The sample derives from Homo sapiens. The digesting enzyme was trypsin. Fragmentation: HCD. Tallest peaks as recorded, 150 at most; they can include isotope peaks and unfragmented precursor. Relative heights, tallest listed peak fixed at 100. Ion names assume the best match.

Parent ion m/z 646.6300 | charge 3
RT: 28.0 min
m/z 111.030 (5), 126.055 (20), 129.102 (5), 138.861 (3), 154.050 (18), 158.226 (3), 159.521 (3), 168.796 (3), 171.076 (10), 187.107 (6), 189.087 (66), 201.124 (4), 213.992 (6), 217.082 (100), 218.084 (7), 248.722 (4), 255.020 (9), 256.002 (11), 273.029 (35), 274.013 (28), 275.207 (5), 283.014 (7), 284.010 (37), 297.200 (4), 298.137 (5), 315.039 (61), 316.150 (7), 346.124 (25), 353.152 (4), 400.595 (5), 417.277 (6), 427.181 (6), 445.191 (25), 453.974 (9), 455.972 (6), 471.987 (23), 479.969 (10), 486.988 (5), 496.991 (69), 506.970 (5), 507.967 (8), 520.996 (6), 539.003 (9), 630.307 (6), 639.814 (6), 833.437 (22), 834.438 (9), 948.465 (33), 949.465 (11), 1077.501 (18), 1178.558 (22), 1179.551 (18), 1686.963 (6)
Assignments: 275.207 -> y2, 417.277 -> y4, 833.437 -> y8, 948.465 -> y9, 1077.501 -> y10, 1178.558 -> y11, 217.082 -> b2, 316.150 -> b3, 129.102 -> y1-H2O, 630.307 -> y12-H2O++, 298.137 -> b3-H2O, 189.087 -> a2, 346.124 -> SEE internal, 445.191 -> EVSE internal, 218.084 -> b2 iso1, 834.438 -> y8 iso1, 949.465 -> y9 iso1, 1179.551 -> y11 iso1
Best hit: SEVSEEVTEN[+0.9840]GTEEAAKK
Match probability: 90%
Mods: deamidation on N10 | Calculated monoisotopic mass: 1936.8749 Da | Precursor error: -3.5 ppm | Share of listed intensity explained: 46% | Protein's organism: Homo sapiens | Residues the ladder does not order: S1-E2, S4-V7, G11-E14